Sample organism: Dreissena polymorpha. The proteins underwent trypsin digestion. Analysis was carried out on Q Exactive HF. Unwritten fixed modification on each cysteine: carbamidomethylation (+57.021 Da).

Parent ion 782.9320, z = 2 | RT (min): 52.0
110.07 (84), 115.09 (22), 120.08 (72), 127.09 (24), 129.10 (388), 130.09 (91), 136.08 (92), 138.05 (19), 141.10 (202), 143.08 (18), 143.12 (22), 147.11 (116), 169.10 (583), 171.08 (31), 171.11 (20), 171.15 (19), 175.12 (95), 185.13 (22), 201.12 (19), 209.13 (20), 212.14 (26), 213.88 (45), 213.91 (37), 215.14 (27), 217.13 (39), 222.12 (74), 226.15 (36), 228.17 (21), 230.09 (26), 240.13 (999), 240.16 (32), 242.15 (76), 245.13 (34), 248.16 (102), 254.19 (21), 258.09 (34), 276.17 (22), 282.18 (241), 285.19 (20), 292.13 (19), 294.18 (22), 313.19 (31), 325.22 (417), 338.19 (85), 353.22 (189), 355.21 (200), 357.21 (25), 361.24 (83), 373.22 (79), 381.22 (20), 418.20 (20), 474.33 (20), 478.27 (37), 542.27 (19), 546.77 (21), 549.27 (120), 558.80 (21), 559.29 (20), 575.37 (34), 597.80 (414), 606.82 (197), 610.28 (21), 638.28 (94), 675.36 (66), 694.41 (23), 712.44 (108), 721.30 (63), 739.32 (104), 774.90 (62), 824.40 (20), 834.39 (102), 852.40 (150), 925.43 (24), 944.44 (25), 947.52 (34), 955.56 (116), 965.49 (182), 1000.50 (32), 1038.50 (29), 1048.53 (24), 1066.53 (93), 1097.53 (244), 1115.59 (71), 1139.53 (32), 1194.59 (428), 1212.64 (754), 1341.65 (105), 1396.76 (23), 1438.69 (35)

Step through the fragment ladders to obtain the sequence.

The precursor sits at m/z 782.9320 with charge 2+, so the neutral mass is 1563.849 Da.

The y series is read from the C-terminus and starts from water plus a proton (19.018):
y1 147.11: +128.09 = K
y2 248.16: +101.05 = T
y3 361.24: +113.08 = L/I
y4 474.33: +113.09 = L/I
y5 575.37: +101.04 = T
y6 712.44: +137.07 = H
y ion 955.56: +243.12 = possibly D + K, or G + W, or R + S (order not shown)
y ion 1115.59: +160.03 = C(+57.02)
y ion 1212.64: +97.05 = P
y ion 1396.76: +184.12 = possibly A + L/I (order not shown)
From the final y ion to the whole peptide (MH+): 168.10 = possibly A + P (order not shown)

b series, N-terminal residue first, counted from a proton (1.007):
b2 169.10: +168.09 = possibly A + P (order not shown)
b3 240.13: +71.03 = A
b4 353.22: +113.09 = L/I

Partial sequence: [168.09]ALPC[243.12]HTLLTK. Read L as L or I.

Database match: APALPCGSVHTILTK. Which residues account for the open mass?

Gap 168.09 -> AP (168.090)
Gap 243.12 -> GSV (243.122)
Calculated mass 1563.844 Da; observed 1563.849 Da.

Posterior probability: 99%
Peak identities: 110.07 (Imm-H); 129.10 (y1-18); 130.09 (y1-17); 141.10 (a2); 147.11 (y1); 169.10 (b2); 185.13 (int(AL)); 212.14 (a3); 215.14 (int(TI)); 222.12 (b3-18); 230.09 (int(PC-28)); 240.13 (b3); 248.16 (y2); 258.09 (int(PC)); 282.18 (int(PAL)); 325.22 (a4); 353.22 (b4); 361.24 (y3); 474.33 (y4); 575.37 (y5); 606.82 (y11^2); 712.44 (y6); 955.56 (y9); 1115.59 (y10); 1212.64 (y11); 1396.76 (y13)
Probably mixed in: KPFPPGSSINGFYR (2+), giving 175.12 (y1); 226.15 (b2); 373.22 (b3); 542.27 (y4); 1097.53 (y10); 1194.59 (y11); 1341.65 (y12)